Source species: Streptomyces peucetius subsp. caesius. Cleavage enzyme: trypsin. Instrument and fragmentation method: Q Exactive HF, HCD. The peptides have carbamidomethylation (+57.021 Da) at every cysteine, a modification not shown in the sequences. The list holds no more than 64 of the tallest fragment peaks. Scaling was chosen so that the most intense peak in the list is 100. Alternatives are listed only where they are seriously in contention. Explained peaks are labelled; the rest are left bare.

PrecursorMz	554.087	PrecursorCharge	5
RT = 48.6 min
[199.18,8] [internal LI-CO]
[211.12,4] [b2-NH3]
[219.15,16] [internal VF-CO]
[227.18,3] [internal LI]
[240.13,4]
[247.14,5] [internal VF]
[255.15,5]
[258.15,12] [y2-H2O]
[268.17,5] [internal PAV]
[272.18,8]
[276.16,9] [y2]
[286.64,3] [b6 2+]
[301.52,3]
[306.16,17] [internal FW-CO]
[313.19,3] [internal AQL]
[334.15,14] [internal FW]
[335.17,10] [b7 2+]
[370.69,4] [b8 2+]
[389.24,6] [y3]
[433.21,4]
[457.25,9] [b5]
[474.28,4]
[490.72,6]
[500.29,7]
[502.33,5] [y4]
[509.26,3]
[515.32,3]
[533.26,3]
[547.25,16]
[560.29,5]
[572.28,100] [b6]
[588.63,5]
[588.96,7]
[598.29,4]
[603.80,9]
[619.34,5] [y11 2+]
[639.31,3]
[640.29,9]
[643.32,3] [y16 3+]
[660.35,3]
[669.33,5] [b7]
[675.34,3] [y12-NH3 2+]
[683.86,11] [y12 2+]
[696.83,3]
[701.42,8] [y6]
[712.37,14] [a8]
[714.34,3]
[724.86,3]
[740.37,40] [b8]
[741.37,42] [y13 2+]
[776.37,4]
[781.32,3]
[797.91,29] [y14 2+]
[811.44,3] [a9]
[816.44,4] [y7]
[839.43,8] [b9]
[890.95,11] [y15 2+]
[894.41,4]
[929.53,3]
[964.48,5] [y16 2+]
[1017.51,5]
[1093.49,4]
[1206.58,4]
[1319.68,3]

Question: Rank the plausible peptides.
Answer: ARATGDPAVFWLDEGRAHDAQLIEK
Posterior probability: 99%

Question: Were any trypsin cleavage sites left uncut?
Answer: 2: after R2 and R16.

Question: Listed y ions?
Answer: y2, y3, y4, y6, y7, y11, y12, y13, y14, y15 and y16.

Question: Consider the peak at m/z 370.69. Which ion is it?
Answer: For m/z 370.69, the assignment is b8 2+: the first 8 residues (ARATGDPA), charge 2+.

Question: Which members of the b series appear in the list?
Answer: b5, b6, b7, b8 and b9.